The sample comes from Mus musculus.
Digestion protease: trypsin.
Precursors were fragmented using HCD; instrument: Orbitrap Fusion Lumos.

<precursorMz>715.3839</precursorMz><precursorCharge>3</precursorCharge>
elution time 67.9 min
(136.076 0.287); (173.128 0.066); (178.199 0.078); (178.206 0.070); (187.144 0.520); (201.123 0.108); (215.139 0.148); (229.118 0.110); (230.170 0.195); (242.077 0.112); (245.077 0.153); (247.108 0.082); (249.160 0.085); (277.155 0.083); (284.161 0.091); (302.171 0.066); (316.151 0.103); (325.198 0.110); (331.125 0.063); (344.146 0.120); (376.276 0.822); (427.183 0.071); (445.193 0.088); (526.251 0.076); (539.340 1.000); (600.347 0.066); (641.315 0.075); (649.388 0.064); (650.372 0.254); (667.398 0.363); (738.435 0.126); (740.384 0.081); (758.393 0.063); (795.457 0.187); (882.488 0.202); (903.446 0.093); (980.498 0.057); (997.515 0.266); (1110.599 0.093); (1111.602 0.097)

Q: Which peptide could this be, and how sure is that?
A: {"TLSLDEVYLIDSGAQYK(+229.16)": "99%"}

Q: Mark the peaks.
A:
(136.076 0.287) Y immonium; (173.128 0.066) internal LS-CO; (178.199 0.078) unknown; (178.206 0.070) unknown; (187.144 0.520) a2; (201.123 0.108) internal LS; (215.139 0.148) b2; (229.118 0.110) internal LD; (230.170 0.195) cleaved tag; (242.077 0.112) unknown; (245.077 0.153) internal DE; (247.108 0.082) unknown; (249.160 0.085) internal YL-CO; (277.155 0.083) internal YL; (284.161 0.091) b3-H2O; (302.171 0.066) b3; (316.151 0.103) internal SLD; (325.198 0.110) unknown; (331.125 0.063) internal DSGA; (344.146 0.120) internal DEV; (376.276 0.822) y1; (427.183 0.071) unknown; (445.193 0.088) internal SLDE; (526.251 0.076) unknown; (539.340 1.000) y2; (600.347 0.066) unknown; (641.315 0.075) b6-H2O; (649.388 0.064) y3-H2O; (650.372 0.254) y3-NH3; (667.398 0.363) y3; (738.435 0.126) y4; (740.384 0.081) b7-H2O; (758.393 0.063) b7; (795.457 0.187) y5; (882.488 0.202) y6; (903.446 0.093) b8-H2O; (980.498 0.057) y7-NH3; (997.515 0.266) y7; (1110.599 0.093) y8; (1111.602 0.097) y8+i